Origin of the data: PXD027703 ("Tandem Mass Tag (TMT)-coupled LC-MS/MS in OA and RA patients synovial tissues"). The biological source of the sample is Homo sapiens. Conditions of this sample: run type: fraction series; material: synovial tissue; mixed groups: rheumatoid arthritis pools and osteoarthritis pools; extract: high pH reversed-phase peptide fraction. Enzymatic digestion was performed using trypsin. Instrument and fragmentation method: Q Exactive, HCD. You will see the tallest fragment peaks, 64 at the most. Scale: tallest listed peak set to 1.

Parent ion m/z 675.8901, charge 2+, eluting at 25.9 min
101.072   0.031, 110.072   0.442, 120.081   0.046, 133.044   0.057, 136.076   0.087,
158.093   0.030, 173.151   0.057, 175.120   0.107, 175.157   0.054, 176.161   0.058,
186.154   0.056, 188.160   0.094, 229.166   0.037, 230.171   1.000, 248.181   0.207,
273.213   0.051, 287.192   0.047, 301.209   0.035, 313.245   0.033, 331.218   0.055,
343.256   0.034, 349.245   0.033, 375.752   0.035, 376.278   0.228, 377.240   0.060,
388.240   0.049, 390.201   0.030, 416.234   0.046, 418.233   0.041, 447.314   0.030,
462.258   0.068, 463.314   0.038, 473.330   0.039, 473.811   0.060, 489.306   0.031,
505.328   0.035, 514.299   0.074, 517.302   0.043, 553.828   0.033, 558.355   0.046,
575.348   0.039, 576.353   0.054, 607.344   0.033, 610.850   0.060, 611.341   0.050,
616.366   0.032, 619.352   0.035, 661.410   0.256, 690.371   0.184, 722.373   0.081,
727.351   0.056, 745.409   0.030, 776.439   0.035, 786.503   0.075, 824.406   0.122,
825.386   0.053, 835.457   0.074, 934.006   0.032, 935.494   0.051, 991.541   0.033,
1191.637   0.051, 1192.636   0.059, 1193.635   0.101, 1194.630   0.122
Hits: {"(+229.16)-TMIDPTSK(+229.16)": "99%"}
Chemical formula: C53[13C]8H105N11[15N]2O18S
Monoisotopic mass: 1349.7630 Da
Explained intensity: 36%
Bond coverage: 6 of 7
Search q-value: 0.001
Residues the ladder does not order: P5-T6
Matched peaks:
376.278: y_1
463.314: y_2
661.410: y_4
776.439: y_5
331.218: b_1
462.258: b_2
575.348: b_3
690.371: b_4
230.171: whole tag